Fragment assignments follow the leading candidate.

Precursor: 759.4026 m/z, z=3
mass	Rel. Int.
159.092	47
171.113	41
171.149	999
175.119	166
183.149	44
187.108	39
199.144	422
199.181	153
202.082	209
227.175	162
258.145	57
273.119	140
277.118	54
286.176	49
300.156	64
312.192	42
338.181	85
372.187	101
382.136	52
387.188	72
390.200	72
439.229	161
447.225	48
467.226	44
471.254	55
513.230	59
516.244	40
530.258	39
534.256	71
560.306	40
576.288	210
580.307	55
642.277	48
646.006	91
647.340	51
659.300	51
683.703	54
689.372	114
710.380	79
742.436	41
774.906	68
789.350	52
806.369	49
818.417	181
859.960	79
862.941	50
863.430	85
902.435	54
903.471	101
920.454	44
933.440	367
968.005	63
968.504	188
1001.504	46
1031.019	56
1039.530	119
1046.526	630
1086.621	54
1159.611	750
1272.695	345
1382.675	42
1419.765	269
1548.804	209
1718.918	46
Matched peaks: 175.12 is y(1)+ +R, 338.18 is y(2)+ +Y, 439.23 is y(3)+ +T, 576.29 is y(4)+ +H, 689.37 is y(5)+ +L, 818.42 is y(6)+ +E, 933.44 is y(7)+ +D, 467.23 is y(7)++, 1046.53 is y(8)+ +L, 1159.61 is y(9)+ +I, 580.31 is y(9)++, 1272.70 is y(10)+ +I, 1419.77 is y(11)+ +F, 710.38 is y(11)++, 1548.80 is y(12)+ +E, 774.91 is y(12)++, 1718.92 is y(14)+ +GL, 859.96 is y(14)++, 903.47 is y(15)++ +S, 1039.53 is y(18)++ +SNA, 199.14 is b(2)+ +VV, 286.18 is b(3)+ +S, 471.25 is b(5)+ +NA, 1031.02 is y(18)-NH3++, 171.15 is a(2)+, 171.11 is int(GL), 187.11 is int(VS), 199.18 is int(II-CO), 202.08 is int(SN), 227.18 is int(II), 258.15 is int(SGL), 273.12 is int(SNA), 277.12 is int(EF), 300.16 is int(GLE), 372.19 is int(VSNA), 387.19 is int(SGLE), 390.20 is int(LEF), 447.23 is int(GLEF)
Candidate sequences:
#1 VVSNASGLEFIILDELHTYR - 99%
Modified residues: none
Theoretical neutral mass: 2275.1848 Da
Cleavages seen: 16 of 19
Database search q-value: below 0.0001
From protein: DEAD/DEAH box helicase domain protein (Pden_1527, A1B283)
Species: Paracoccus denitrificans
Observed mass: 2275.186 Da
Residues the ladder does not order: N4-A5, G7-L8

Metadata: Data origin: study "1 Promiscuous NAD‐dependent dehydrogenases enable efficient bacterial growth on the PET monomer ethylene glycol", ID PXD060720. The sample derives from Paracoccus denitrificans SD1. Experimental condition: material: cells. Digestion of the proteins employed trypsin. For these measurements the instrument was Orbitrap Exploris 480 and fragmentation was done by HCD.